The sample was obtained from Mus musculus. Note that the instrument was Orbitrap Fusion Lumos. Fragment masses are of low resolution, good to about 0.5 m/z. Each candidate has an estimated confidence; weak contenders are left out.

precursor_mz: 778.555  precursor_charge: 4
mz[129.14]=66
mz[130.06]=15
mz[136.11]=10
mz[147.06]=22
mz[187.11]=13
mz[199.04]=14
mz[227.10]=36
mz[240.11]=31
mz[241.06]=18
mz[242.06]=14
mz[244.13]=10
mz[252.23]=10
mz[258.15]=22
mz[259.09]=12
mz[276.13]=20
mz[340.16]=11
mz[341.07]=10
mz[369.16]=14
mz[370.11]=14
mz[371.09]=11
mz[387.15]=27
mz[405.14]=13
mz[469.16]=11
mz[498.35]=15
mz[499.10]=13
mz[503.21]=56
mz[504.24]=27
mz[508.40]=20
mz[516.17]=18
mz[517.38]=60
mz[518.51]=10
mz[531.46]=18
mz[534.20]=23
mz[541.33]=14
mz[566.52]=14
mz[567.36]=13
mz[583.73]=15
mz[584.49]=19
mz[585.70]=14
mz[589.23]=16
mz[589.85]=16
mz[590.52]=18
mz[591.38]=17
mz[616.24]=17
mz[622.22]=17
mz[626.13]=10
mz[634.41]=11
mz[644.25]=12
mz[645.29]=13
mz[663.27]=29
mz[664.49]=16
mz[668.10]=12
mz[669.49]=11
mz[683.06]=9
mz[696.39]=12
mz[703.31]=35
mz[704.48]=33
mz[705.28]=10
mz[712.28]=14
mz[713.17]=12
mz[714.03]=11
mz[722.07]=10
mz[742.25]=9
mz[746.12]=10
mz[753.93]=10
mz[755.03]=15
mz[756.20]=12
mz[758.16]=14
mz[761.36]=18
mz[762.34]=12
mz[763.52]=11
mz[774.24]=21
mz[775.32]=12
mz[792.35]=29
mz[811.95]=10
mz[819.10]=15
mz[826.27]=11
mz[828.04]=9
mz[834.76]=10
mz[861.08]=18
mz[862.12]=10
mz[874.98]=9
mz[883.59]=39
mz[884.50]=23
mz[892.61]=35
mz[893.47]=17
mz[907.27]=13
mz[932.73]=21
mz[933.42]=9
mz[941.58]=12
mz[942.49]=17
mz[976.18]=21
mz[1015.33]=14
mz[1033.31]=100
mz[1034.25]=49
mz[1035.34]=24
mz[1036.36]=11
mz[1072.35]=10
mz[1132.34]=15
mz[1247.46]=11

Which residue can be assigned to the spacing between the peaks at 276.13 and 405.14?
A residue mass of 129.04, that of glutamate (E), matches the observed gap of 129.01.

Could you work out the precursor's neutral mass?
It is 3110.191 Da, since (m/z − 1.00728) × 4 gives that value.

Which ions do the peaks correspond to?
1033.31 -> y9-H3PO4 | 129.14 -> y1-H2O | 517.38 -> y9-H3PO4 2+ | 1034.25 -> y9-H3PO4 M+1 | 883.59 -> b14 2+ | 703.31 -> b18-H3PO4 3+ | 892.61 -> b15-H3PO4 2+ | 240.11 -> b2-H2O | 663.27 -> y5 | 792.35 -> y6 | 534.20 -> y4 | 258.15 -> b2 | 147.06 -> y1 | 276.13 -> y2 | 516.17 -> b4 | 369.16 -> b3-H2O | 907.27 -> y7 or y15 2+ | 405.14 -> y3 | 645.29 -> y5-H2O | 644.25 -> b5 | 941.58 -> b15 2+ | 1247.46 -> y11-H3PO4

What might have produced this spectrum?
- EKEEKES[Phospho]DDKPEIEDVGS[Phospho]DEEEEEK (confidence 0.98)

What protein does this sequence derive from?
Heat shock protein HSP 90-alpha (Hsp90aa1, P07901), residues 246 to 270.